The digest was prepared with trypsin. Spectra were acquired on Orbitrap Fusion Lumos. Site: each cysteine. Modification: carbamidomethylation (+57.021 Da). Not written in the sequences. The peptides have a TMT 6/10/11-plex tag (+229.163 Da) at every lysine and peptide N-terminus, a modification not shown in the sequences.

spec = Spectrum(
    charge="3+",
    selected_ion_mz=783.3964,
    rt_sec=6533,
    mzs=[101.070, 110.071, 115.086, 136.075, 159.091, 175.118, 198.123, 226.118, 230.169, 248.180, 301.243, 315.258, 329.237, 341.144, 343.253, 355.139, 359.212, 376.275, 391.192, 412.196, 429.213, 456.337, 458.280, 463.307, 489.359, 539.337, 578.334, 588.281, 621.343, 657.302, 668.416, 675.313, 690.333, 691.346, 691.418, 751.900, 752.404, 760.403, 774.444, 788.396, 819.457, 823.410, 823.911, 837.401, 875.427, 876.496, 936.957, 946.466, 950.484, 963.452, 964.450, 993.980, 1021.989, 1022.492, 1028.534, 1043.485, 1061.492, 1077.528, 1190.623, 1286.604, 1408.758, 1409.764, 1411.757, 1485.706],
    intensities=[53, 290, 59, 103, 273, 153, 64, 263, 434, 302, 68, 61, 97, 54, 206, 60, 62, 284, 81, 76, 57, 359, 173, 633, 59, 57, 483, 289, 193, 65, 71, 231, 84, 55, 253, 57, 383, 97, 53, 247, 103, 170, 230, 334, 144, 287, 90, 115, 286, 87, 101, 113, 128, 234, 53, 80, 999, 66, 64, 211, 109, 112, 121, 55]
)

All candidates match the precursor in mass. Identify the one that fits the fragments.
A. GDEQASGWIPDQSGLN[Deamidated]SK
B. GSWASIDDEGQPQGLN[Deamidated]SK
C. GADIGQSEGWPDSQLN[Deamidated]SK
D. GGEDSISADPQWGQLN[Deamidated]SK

D - GGEDSISADPQWGQLN[Deamidated]SK.

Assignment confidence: very high, 99%
Labelled peaks:
imm(Q)	101.070
imm(W)	159.091
int PQ-CO	198.123
int PQ	226.118
intact tag	230.169
int DPQ	341.144
y1	376.275
int PQW	412.196
y2	463.307
y3	578.334
b4	588.281
b5-H2O	657.302
b5	675.313
y4	691.418
a6	760.403
b6	788.396
b7	875.427
y6	876.496
b8	946.466
y16-H2O²⁺	993.980
y17-H2O²⁺	1022.492
b9-H2O	1043.485
b9	1061.492
b11	1286.604